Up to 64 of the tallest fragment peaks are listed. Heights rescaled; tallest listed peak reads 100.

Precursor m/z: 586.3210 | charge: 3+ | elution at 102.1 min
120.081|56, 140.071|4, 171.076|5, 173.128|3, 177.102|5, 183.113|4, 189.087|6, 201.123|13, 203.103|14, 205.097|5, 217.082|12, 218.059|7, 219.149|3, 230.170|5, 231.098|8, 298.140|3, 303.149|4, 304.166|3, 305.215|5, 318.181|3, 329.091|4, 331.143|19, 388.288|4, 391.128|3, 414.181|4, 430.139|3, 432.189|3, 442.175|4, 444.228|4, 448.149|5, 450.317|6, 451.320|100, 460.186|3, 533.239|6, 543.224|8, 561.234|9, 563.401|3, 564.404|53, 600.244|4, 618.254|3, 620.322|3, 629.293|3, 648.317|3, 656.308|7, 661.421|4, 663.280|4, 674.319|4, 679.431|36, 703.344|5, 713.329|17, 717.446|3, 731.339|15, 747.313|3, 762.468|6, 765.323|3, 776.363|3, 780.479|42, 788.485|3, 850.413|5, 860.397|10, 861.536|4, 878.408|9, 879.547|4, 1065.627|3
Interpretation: TEC[+57.0215]GLLGFVTDLK[+304.2071], probability 0.99
Modifications: carbamidomethylation on C3 and a TMTpro tag on K13
Calculated mass: 1755.9402 Da
Mass error: +0.6 ppm
Matched intensity: 86%
Assignments:
120.081 imm. F
173.128 internal VT-CO
177.102 internal GF-CO
183.113 internal VT-H2O
189.087 internal TD-CO
201.123 internal VT
203.103 a2
205.097 internal GF
217.082 internal TD
218.059 internal C[+57.0215]G
231.098 b2
304.166 internal GFV
305.215 whole tag
318.181 internal LGF
331.143 internal C[+57.0215]GL
391.128 b3
430.139 b4-H2O
444.228 internal C[+57.0215]GLL
448.149 b4
451.320 y1
460.186 internal EC[+57.0215]GL
533.239 a5
543.224 b5-H2O
561.234 b5
564.404 y2
656.308 b6-H2O
661.421 y3-H2O
674.319 b6
679.431 y3
703.344 a7
713.329 b7-H2O
731.339 b7
762.468 y4-H2O
780.479 y4
850.413 a8
860.397 b8-H2O
861.536 y5-H2O
878.408 b8
879.547 y5
1065.627 y7-H2O

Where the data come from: Sampled organism(s): Rattus norvegicus. The sample: material: hippocampus; time: young adult (8 weeks old at start); tmt mix: ethanol gavage and water gavage rats; fraction: 2. Proteolysis was carried out with trypsin. Instrument used: Q Exactive HF.